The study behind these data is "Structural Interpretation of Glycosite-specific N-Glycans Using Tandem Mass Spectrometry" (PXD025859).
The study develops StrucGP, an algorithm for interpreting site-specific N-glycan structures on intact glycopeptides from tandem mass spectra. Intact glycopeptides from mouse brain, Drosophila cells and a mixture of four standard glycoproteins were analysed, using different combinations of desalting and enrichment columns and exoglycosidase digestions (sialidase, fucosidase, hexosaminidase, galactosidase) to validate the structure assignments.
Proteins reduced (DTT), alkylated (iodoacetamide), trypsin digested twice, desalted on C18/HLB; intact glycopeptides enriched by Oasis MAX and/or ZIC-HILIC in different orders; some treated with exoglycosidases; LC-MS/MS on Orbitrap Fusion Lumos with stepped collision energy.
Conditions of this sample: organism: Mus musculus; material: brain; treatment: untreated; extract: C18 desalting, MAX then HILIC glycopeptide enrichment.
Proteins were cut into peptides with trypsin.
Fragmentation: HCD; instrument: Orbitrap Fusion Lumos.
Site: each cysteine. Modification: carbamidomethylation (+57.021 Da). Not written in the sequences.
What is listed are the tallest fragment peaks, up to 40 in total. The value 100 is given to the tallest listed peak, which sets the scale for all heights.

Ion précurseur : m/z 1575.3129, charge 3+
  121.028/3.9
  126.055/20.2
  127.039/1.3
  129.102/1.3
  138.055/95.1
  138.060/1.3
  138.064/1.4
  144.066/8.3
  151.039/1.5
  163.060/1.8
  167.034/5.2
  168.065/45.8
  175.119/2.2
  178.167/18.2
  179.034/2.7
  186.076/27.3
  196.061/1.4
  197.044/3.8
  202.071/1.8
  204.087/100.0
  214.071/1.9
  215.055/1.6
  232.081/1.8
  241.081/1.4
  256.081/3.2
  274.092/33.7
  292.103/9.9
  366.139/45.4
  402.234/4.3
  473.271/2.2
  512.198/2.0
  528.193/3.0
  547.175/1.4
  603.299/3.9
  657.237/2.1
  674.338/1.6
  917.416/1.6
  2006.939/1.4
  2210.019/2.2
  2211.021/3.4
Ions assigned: no ion series assigned
Leading candidate: unknown
Measured neutral mass: 4722.917 Da